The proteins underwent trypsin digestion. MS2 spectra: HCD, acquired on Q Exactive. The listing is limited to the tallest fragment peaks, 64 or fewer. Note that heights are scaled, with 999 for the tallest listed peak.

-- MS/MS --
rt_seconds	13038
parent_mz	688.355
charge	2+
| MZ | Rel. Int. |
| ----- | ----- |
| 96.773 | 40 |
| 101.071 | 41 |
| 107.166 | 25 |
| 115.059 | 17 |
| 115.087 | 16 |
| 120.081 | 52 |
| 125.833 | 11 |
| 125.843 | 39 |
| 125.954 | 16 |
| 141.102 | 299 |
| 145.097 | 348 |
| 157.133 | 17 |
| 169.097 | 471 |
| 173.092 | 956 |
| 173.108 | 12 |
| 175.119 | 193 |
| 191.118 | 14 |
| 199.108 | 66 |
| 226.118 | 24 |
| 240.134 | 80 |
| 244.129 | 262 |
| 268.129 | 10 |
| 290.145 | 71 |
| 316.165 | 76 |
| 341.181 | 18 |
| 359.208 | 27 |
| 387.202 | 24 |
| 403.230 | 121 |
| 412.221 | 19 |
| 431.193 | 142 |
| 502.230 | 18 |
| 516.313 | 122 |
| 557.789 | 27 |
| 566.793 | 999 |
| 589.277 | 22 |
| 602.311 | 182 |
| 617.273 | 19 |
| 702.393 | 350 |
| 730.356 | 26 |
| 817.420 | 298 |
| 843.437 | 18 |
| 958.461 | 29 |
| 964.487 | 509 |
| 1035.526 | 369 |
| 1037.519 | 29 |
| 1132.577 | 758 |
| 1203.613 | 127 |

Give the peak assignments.
- 175.12: y1
- 290.15: y2
- 403.23: y3
- 516.31: y4
- 702.39: y5
- 817.42: y6
- 964.49: y7
- 1035.53: y8
- 1132.58: y9
- 566.79: y9 2+
- 1203.61: y10
- 602.31: y10 2+
- 173.09: b2
- 244.13: b3
- 341.18: b4
- 412.22: b5
- 557.79: y9-H2O 2+
- 226.12: b3-H2O
- 145.10: a2
- 141.10: int(AP-CO)
- 169.10: int(AP)
- 240.13: int(AAP)
- 316.17: int(PAF)
- 387.20: int(APAF)
- 431.19: int(PAFD)
- 617.27: int(PAFDW)
- 730.36: int(PAFDWL)
- 120.08: Imm-F

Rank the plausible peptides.
TAAPAFDWLLDR
Confidence in the match: 99%
Also possible: -

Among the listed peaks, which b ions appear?
b2, b3, b4 and b5.